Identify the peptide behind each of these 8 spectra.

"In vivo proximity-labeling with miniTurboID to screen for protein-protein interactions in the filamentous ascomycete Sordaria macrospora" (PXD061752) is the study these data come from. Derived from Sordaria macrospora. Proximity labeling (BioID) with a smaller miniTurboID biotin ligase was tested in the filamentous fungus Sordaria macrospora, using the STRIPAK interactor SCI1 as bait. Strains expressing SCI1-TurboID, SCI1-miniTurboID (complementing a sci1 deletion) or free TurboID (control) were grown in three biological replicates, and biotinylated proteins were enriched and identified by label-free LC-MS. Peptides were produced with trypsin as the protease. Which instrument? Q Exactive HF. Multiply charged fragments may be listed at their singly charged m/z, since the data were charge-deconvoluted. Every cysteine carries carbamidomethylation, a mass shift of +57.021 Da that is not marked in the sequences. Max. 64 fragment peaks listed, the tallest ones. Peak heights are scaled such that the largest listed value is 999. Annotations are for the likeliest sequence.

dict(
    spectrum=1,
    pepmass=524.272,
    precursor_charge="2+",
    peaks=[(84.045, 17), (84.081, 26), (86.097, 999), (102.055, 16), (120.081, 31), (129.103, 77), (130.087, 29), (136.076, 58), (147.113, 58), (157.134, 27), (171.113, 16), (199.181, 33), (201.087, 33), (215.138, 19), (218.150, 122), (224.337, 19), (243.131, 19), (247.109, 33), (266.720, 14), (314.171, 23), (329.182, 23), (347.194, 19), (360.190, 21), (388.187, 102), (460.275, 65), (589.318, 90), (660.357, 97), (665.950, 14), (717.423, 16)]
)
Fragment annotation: 147.113 (y1), 218.150 (y2), 347.194 (y3), 460.275 (y4), 589.318 (y5), 660.357 (y6), 388.187 (b3), 129.103 (y1-H2O), 130.087 (y1-NH3), 329.182 (y3-H2O), 84.045 (a1), 247.109 (a2), 360.190 (a3), 201.087 (int(AE)), 314.171 (int(LAE)), 84.081 (imm. K-NH3), 86.097 (imm. L/I), 102.055 (imm. E), 136.076 (imm. Y)
First choice: (-17.03)-QYLAELEAK
Probability: 0.99
Chemical formula: C48H74N10O16

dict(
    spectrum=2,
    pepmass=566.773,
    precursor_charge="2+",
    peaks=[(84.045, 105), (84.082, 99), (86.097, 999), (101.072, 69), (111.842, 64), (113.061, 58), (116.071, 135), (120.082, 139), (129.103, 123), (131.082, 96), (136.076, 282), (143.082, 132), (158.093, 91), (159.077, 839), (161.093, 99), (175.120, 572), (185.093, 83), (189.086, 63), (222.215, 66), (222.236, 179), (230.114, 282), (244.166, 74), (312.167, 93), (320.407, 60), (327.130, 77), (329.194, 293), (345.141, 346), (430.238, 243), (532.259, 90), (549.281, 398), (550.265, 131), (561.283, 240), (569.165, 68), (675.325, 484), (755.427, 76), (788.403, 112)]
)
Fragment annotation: 175.120 (y1), 329.194 (y3), 430.238 (y4), 561.283 (y5), 675.325 (y6), 788.403 (y7), 159.077 (b2), 230.114 (b3), 345.141 (b4), 158.093 (y1-NH3), 312.167 (y3-NH3), 327.130 (b4-H2O), 131.082 (a2), 86.097 (imm. L/I)
First choice: TGADINMTPGR
Probability: 0.99
Chemical formula: C45H77N15O17S

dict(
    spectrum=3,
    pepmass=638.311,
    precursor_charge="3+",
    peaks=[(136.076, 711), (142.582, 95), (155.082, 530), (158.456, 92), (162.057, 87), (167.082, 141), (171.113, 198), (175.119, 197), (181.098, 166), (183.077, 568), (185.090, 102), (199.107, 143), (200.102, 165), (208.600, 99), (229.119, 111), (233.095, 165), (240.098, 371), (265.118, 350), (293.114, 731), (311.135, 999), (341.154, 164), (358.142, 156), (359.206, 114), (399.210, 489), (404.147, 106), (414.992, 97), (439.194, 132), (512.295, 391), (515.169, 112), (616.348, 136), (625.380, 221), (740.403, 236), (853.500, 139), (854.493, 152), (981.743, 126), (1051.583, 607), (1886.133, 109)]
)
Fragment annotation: 175.119 (y1), 399.210 (y3), 512.295 (y4), 625.380 (y5), 740.403 (y6), 853.500 (y7), 1051.583 (y9), 183.077 (b2), 311.135 (b3), 439.194 (b4), 155.082 (a2), 171.113 (int(PT-CO)), 181.098 (int(PT-H2O)), 199.107 (int(PT)), 200.102 (int(AQ)), 229.119 (int(ID)), 265.118 (int(YE-CO)), 293.114 (int(YE)), 358.142 (int(EMP)), 136.076 (imm. Y)
First choice: (-17.03)-QAQQYEMPTIDLLSHR
Probability: 0.99
Chemical formula: C83H129N23O27S

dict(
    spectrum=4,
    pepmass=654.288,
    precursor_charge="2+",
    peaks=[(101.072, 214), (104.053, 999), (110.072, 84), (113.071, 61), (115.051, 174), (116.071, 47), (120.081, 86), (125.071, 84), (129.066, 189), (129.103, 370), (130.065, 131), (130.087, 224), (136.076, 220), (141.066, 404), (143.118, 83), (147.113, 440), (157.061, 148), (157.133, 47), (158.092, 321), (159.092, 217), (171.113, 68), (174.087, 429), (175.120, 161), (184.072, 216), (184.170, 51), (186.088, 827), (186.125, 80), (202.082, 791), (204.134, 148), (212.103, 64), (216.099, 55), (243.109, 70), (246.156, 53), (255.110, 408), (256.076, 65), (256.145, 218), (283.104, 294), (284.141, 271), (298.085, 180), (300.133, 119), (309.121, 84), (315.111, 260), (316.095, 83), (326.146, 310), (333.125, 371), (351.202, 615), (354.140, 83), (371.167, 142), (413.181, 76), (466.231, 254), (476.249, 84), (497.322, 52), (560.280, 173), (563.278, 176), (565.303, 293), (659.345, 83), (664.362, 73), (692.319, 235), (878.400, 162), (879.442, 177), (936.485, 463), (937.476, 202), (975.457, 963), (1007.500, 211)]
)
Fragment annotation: 147.113 (y1), 204.134 (y2), 476.249 (y6), 563.278 (y7), 692.319 (y8), 878.400 (y9), 975.457 (y10), 202.082 (b2), 333.125 (b3), 129.103 (y1-H2O), 130.087 (y1-NH3), 186.125 (y2-H2O), 184.072 (b2-H2O), 315.111 (b3-H2O), 316.095 (b3-NH3), 174.087 (a2), 186.088 (int(GAG)), 216.099 (int(SGA)), 413.181 (int(PWE)), 104.053 (imm. M), 159.092 (imm. W)
First choice: NSMPWESGSGAGK
Probability: 0.99
Chemical formula: C54H82N16O20S

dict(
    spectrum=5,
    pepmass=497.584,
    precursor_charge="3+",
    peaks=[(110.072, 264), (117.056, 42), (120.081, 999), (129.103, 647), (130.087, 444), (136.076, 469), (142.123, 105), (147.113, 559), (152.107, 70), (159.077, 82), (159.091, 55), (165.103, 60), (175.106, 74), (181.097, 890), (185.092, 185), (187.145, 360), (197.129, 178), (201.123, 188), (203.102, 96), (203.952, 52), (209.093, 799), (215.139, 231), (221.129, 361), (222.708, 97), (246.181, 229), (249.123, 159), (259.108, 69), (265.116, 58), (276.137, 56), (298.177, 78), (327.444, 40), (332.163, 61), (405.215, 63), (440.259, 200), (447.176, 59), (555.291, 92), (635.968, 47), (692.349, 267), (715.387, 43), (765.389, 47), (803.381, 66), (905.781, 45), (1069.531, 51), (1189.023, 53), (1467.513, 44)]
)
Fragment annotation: 147.113 (y1), 246.181 (y2), 440.259 (y4), 555.291 (y5), 692.349 (y6), 209.093 (b2), 129.103 (y1-H2O), 130.087 (y1-NH3), 803.381 (y7-NH3), 405.215 (b4-H2O), 181.097 (a2), 175.106 (int(TT-CO)), 185.092 (int(TT-H2O)), 187.145 (int(LT-CO)), 197.129 (int(LT-H2O)), 203.102 (int(TT)), 215.139 (int(LT)), 221.129 (int(TF-CO)), 249.123 (int(TF)), 276.137 (int(FQ)), 447.176 (int(HDGH)), 110.072 (imm. H), 120.081 (imm. F)
First choice: (-17.03)-QPLTTFQHDGHVK
Probability: 0.99
Chemical formula: C67H99N19O20

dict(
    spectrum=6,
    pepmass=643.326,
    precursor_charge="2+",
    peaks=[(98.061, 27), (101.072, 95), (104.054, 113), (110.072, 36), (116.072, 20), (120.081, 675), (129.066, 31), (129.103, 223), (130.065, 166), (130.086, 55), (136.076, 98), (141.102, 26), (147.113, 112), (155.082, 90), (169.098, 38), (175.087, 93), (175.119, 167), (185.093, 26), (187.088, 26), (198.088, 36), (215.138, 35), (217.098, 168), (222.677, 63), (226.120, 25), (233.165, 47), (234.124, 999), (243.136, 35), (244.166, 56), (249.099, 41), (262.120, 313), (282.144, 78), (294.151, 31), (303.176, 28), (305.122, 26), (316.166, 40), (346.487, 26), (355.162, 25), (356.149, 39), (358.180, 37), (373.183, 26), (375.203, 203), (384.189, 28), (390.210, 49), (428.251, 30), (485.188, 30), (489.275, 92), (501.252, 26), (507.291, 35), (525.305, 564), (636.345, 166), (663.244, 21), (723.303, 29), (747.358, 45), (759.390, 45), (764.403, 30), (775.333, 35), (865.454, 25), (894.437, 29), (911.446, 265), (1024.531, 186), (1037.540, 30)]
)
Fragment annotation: 147.113 (y1), 244.166 (y2), 428.251 (y4), 525.305 (y5), 911.446 (y8), 1024.531 (y9), 262.120 (b2), 375.203 (b3), 129.103 (y1-H2O), 130.086 (y1-NH3), 507.291 (y5-H2O), 358.180 (b3-NH3), 234.124 (a2), 185.093 (int(PS)), 215.138 (int(IE-CO)), 226.120 (int(QP)), 243.136 (int(IE)), 282.144 (int(PPS)), 355.162 (int(EQP)), 101.072 (imm. Q), 120.081 (imm. F)
First choice: NFIEEQPPSPK
Probability: 0.99
Chemical formula: C58H88N14O19

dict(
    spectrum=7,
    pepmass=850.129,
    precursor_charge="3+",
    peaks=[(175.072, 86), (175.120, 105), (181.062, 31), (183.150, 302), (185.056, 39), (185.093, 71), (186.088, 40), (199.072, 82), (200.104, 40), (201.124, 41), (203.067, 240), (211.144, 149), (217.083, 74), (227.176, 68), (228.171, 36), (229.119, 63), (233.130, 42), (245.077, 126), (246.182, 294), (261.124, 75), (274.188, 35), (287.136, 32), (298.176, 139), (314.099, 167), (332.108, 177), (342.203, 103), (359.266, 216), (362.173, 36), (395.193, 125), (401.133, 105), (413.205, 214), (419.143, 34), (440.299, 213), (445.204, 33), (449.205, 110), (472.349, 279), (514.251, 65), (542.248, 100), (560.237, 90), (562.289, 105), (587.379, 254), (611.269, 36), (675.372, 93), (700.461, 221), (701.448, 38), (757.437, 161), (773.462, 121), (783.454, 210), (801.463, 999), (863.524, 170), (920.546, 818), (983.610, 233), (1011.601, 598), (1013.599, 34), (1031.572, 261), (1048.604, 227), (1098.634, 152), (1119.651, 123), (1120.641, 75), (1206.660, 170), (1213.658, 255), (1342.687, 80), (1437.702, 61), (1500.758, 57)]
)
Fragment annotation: 246.182 (y2), 359.266 (y3), 472.349 (y4), 587.379 (y5), 700.461 (y6), 863.524 (y7), 920.546 (y8), 1048.604 (y9), 1119.651 (y10), 440.299 (b4), 801.463 (b7), 1011.601 (b9), 1098.634 (b10), 1213.658 (b11), 228.171 (y2-H2O), 1031.572 (y9-NH3), 783.454 (b7-H2O), 773.462 (a7), 983.610 (a9), 175.072 (int(SD-CO)), 183.150 (int(PI-CO)), 185.056 (int(SD-H2O)), 186.088 (int(QG)), 199.072 (int(ES-H2O)), 200.104 (int(AQ)), 201.124 (int(IS)), 203.067 (int(SD)), 211.144 (int(PI)), 217.083 (int(ES)), 227.176 (int(LL)), 229.119 (int(ID)), 233.130 (int(PY-CO)), 245.077 (int(DE)), 261.124 (int(PY)), 287.136 (int(SAQ)), 298.176 (int(PIS)), 314.099 (int(SDE-H2O)), 332.108 (int(SDE)), 342.203 (int(IDL)), 362.173 (int(PYT)), 413.205 (int(PISD)), 419.143 (int(SDES)), 449.205 (int(GYID)), 542.248 (int(PISDE))
First choice: AVLRPYTPISDESAQGYIDLLVK
Probability: 0.99
Chemical formula: C116H186N28O36

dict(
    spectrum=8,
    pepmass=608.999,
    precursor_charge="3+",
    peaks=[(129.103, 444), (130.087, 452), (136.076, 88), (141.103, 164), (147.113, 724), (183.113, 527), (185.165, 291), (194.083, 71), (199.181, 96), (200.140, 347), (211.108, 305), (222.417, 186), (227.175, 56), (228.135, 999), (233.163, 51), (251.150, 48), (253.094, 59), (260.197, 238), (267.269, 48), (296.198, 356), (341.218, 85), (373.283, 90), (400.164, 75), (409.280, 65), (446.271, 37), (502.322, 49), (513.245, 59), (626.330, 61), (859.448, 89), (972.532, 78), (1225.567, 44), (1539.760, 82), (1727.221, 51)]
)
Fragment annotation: 147.113 (y1), 260.197 (y2), 373.283 (y3), 502.322 (y4), 859.448 (y7), 972.532 (y8), 228.135 (b2), 341.218 (b3), 129.103 (y1-H2O), 130.087 (y1-NH3), 211.108 (b2-NH3), 200.140 (a2), 199.181 (int(IL-CO)), 227.175 (int(IL)), 251.150 (int(HL)), 253.094 (int(DH)), 400.164 (int(FDH)), 513.245 (int(LFDH))
First choice: LNILFDHLNNEELIK
Probability: 0.99
Chemical formula: C83H133N21O25